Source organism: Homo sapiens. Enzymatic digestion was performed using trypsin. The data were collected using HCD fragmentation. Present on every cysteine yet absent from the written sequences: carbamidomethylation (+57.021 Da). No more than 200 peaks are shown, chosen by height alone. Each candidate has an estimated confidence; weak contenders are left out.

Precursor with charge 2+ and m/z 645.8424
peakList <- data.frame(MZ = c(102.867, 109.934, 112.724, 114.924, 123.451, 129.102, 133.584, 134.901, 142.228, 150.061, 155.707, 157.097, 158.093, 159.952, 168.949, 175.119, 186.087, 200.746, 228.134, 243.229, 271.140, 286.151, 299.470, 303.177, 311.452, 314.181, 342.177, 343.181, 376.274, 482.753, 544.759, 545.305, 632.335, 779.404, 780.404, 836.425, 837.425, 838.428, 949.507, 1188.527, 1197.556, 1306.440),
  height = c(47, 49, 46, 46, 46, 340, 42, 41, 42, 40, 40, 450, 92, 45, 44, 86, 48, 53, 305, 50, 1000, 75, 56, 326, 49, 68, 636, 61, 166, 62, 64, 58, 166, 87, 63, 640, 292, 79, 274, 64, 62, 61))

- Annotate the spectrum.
  175.119 [y(1)], 303.177 [y(2)], 545.305 [y(4)], 632.335 [y(5)], 779.404 [y(6)], 836.425 [y(7)], 949.507 [y(8)], 157.097 [b(1)], 271.140 [b(2)], 342.177 [b(3)], 158.093 [y(1)-NH3], 286.151 [y(2)-NH3], 129.102 [a(1)], 314.181 [a(3)], 186.087 [int. NA], 343.181 [b(3) isotope], 780.404 [y(6) isotope], 837.425 [y(7) isotope], 838.428 [y(7) 2nd isotope]

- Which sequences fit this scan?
  (carb)-LNALGFSLEQR
P(correct): 99%
Competing matches: none close

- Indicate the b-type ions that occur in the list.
  b1, b2 and b3.